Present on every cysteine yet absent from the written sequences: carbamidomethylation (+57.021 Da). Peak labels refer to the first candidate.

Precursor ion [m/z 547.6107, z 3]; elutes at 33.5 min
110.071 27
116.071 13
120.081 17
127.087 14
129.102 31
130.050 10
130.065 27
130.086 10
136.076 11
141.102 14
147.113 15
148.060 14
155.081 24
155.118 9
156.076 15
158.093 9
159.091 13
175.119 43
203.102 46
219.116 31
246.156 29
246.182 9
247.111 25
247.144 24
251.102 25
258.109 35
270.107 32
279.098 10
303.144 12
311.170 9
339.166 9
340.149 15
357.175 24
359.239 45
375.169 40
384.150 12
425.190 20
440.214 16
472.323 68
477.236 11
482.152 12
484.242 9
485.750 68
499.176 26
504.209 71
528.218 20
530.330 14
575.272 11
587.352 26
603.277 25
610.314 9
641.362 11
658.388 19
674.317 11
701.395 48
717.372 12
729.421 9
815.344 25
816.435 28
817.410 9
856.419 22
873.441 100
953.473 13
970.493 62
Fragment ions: 147.113 is y1 +K, 246.182 is y2 +V, 530.330 is y5 +ANV, 658.388 is y6 +Q, 729.421 is y7 +A, 425.190 is b3 +TWH, 815.344 is b7, 129.102 is y1-H2O, 130.086 is y1-NH3, 641.362 is y6-NH3, 110.071 is imm H, 120.081 is imm F, 159.091 is imm W
Sequence: TWHFGADPAQANVVK (confidence 0.90)
Modifications: none; Calculated monoisotopic mass: 1639.8107 Da; Explained intensity: 14%; Cleavages seen: 7 of 14; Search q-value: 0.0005; Order taken from the database: T1-H3, F4-D7, A11-V13

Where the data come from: Digestion enzyme: trypsin. Instrument = Q Exactive; fragmentation = HCD.